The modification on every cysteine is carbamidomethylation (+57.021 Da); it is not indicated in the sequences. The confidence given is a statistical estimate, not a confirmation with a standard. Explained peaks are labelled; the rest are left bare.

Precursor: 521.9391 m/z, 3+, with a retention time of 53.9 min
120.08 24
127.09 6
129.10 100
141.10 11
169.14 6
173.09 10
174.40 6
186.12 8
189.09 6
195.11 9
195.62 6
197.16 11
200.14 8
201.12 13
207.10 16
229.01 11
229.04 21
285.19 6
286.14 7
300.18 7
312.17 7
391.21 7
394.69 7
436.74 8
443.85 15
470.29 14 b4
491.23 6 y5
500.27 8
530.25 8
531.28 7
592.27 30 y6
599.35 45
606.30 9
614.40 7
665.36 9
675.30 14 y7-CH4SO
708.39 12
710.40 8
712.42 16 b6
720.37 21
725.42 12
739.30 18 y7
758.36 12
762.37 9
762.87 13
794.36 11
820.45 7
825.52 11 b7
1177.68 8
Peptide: KIEVIEIM(ox)TDRGSG (90%)
Molecular formula: C65H114N18O24S
Monoisotopic mass: 1562.7974 Da
Error: -1.2 ppm
Intensity explained: 17%
Cleavages seen: 5 of 13
Residues the ladder does not order: K1-V4, I5-E6, D10-G14

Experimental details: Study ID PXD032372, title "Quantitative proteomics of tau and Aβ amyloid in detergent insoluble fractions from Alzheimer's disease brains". The sample was prepared from Homo sapiens. Conditions of this sample: material: frontal cortex; clinical group: Alzheimer's disease. Proteolysis was carried out with Lys-N. Fragmentation was carried out by HCD, with Orbitrap Eclipse as the instrument.